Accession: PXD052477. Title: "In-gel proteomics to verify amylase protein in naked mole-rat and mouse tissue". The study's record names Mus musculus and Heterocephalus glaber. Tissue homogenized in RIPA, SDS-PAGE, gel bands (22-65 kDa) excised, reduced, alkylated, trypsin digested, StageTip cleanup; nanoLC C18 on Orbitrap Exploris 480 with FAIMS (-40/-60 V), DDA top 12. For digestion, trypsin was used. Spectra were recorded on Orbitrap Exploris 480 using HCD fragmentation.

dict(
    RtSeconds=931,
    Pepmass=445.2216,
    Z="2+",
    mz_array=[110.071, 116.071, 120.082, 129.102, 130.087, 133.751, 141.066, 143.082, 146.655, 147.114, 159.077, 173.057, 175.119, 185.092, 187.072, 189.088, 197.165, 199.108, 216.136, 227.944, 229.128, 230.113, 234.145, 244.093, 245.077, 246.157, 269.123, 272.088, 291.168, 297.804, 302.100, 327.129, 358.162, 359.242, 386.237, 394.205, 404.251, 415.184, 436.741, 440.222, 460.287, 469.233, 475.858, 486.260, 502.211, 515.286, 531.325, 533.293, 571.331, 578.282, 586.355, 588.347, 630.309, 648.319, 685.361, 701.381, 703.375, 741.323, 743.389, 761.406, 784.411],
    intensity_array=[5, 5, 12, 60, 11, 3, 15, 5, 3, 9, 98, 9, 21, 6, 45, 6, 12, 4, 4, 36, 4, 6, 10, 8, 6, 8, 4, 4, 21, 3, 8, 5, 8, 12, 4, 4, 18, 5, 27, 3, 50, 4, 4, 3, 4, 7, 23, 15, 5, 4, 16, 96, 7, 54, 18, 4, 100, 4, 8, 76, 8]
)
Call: DADGATLAR
Match confidence: almost certain, 99%
Chemical formula: C35H60N12O15
Calculated mass: 888.4301 Da
Error: -1.6 ppm
Bond coverage: 7 of 8
From protein: Alpha-internexin (Ina, A0AAX6Q651)
Taxon: Heterocephalus glaber
Stretches of unproven order: D1-A2
Peak identities: 159.077 = a(2), 173.057 = internal DG, 175.119 = y(1), 187.072 = b(2), 229.128 = y(2)-NH3, 230.113 = internal GAT, 244.093 = internal ADG, 246.157 = y(2), 302.100 = b(3), 359.242 = y(3), 460.287 = y(4), 531.325 = y(5), 588.347 = y(6), 685.361 = y(7)-H2O, 703.375 = y(7)